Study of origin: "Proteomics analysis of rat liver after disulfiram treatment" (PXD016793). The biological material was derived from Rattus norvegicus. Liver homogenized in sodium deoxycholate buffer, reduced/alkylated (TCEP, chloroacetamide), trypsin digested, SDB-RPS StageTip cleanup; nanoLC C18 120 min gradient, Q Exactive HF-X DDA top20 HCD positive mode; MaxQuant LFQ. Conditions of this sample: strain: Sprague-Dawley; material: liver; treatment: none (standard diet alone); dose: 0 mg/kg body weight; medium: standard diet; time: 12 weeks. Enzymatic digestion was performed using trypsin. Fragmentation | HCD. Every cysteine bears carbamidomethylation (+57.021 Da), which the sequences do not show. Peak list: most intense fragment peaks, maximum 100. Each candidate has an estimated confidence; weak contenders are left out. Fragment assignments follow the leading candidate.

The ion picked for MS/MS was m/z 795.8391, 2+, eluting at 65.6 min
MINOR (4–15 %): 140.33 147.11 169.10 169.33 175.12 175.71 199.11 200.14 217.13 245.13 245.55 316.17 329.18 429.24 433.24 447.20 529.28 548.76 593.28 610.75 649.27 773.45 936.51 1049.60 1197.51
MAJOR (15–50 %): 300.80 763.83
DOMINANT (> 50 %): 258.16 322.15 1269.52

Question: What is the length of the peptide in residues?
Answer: 13 residues in total.

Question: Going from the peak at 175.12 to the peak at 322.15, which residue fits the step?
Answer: The spacing of 147.03 matches methionine (M) with oxidation, whose residue mass is 147.04.

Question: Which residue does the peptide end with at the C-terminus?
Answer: Arginine, i.e. R.

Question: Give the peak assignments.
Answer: y2-CH4SO at 258.16 | b11 at 1269.52 | y2 at 322.15 | parent-CH4SO 2+ at 763.83 | b2 at 245.13 | b3 at 316.17 | y1 at 175.12 | b6 at 649.27 | y4-CH4SO at 529.28 | b4 at 447.20 | y4 at 593.28 | a2 at 217.13

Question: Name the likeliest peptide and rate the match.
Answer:
#1 FPAMSDAYDRDM[+15.9949]R	confident

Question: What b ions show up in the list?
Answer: b2, b3, b4, b6 and b11.